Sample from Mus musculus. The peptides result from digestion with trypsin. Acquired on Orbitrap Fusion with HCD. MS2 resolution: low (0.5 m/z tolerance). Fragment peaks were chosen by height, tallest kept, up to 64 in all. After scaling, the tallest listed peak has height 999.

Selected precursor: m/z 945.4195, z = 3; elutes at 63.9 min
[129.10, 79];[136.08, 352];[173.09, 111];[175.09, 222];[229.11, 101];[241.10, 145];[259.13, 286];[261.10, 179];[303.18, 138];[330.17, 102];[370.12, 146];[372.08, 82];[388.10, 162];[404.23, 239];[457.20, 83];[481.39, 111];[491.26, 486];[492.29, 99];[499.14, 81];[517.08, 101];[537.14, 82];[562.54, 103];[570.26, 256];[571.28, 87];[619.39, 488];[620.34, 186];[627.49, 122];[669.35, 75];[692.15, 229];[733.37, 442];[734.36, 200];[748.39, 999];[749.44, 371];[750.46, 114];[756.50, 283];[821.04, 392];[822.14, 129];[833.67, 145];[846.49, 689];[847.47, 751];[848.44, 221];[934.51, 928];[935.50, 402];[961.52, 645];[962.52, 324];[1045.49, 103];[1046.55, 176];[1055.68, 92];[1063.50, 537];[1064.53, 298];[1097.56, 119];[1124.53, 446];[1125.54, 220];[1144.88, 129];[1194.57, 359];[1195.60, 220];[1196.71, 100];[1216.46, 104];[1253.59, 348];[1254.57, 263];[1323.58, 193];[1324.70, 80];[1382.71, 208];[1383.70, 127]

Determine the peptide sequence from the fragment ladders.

Precursor m/z 945.4195 at 3+ works out to 2833.237 Da neutral mass.

y series, C-terminal residue first, counted from water plus a proton (19.018):
y1 175.09: +156.07 = R
y2 303.18: +128.09 = K/Q
y3 404.23: +101.05 = T
y4 491.26: +87.03 = S
y5 619.39: +128.13 = K/Q
y6 748.39: +129.00 = E
y7 847.47: +99.08 = V
y8 934.51: +87.04 = S
y9 1063.50: +128.99 = E
y10 1194.57: +131.07 = M
y11 1323.58: +129.01 = E
Subtracting the last y ion from MH+: 1510.66 = an open gap

For the b series, read from the N-terminus and start from a proton (1.007):
b ion 457.20: +456.19 = an open gap
b ion 570.26: +113.06 = L/I
b ion 733.37: +163.11 = Y
b ion 846.49: +113.12 = L/I
b ion 961.52: +115.03 = D
b ion 1124.53: +163.01 = Y
b ion 1253.59: +129.06 = E
b ion 1382.71: +129.12 = E

Between the cleavages of b 1382.71 and y 1323.58, by the precursor mass: 128.96 = E

Combined: [gap 456.19]LYLDYEEEEMESVE(K/Q)ST(K/Q)R. These steps give only the mass of each gap. Leu and Ile weigh the same, so both are written L.

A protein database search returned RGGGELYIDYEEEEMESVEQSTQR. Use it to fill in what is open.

Gap 456.19 -> RGGGE (456.208)
The peptide's calculated mass is 2833.235 Da.

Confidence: very strong
Fragment ions: 175.09 (y1), 303.18 (y2), 404.23 (y3), 491.26 (y4), 619.39 (y5), 748.39 (y6), 847.47 (y7), 934.51 (y8), 1063.50 (y9), 1194.57 (y10), 1323.58 (y11), 457.20 (b5), 229.11 (b5^2), 570.26 (b6), 733.37 (b7), 846.49 (b8), 961.52 (b9), 481.39 (b9^2), 1124.53 (b10), 1253.59 (b11), 627.49 (b11^2), 1382.71 (b12), 692.15 (b12^2), 756.50 (b13^2), 821.04 (b14^2), 1216.46 (b21^2), 1045.49 (y9-H2O), 1046.55 (y9-NH3), 129.10 (a1), 136.08 (imm(Y)), 492.29 (y4 iso1), 571.28 (b6 iso1), 620.34 (y5 iso1), 734.36 (b7 iso1), 749.44 (y6 iso1), 848.44 (y7 iso1), 935.50 (y8 iso1), 962.52 (b9 iso1), 1064.53 (y9 iso1), 1125.54 (b10 iso1), 1195.60 (y10 iso1), 1254.57 (b11 iso1), 1324.70 (y11 iso1), 1383.70 (b12 iso1)